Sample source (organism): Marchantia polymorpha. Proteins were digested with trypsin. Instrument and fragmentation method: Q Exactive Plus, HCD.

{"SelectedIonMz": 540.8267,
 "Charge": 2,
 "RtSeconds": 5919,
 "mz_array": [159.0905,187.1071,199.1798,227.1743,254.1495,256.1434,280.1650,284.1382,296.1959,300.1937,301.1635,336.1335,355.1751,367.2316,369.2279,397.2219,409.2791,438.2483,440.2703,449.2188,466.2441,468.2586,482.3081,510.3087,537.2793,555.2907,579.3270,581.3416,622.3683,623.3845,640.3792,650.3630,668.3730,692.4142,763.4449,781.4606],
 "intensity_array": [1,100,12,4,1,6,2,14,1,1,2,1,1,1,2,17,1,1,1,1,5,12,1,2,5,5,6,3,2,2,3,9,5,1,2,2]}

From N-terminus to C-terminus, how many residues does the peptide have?
It has 10 residues.

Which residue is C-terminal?
That is alanine (A).

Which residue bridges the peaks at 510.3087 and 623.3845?
The observed gap, 113.0758, agrees with the residue mass of leucine or isoleucine (L/I), 113.0841.

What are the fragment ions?
y2 187.1071, int. LPW 397.2219, int. PW 284.1382, a2 199.1798, int. PWLA 468.2586, int. PW-CO 256.1434, int. PWLAS 555.2907, int. PWLASL 668.3730, b2 227.1743, b7 781.4606, b4 510.3087, b7-H2O 763.4449, b5 623.3845, y3 300.1937, immonium W 159.0905, a4 482.3081

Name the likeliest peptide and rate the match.
LLPWLASLPA
Match confidence: 99%